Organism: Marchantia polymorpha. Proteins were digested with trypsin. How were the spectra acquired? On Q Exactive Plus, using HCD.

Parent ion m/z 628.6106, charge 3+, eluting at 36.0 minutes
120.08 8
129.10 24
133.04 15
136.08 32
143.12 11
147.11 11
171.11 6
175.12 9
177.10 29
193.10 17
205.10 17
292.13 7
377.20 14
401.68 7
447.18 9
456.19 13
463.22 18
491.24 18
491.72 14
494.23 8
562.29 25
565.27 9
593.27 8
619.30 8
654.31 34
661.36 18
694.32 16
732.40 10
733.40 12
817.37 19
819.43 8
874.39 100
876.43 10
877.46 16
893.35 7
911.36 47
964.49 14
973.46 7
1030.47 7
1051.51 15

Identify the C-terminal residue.
It is lysine (K).

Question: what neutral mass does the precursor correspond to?
1882.810 Da. Working: subtract the proton mass 1.00728 from the m/z, then multiply by 3.

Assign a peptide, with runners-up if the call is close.
#1 TPSHAAEC(+57.02)GVGYYNTEK (very strong)

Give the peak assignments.
y1 = 147.11; y3 = 377.20; y4 = 491.24; y5 = 654.31; y6 = 817.37; y7 = 874.39; y8 = 973.46; y9 = 1030.47; b5 = 494.23; b6 = 565.27; b7 = 694.32; b9 = 911.36; b9^2 = 456.19; y1-H2O = 129.10; b9-H2O = 893.35; b9-H2O^2 = 447.18; a2 = 171.11; internal PSHAAE = 593.27; immonium C(cam) = 133.04; immonium Y = 136.08

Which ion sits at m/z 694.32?
The peak at m/z 694.32 belongs to b7, i.e. the first 7 residues (TPSHAAE), charge 1+.

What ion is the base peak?
Peak at m/z 874.39, assigned y7: the last 7 residues (GYYNTEK), charge 1+.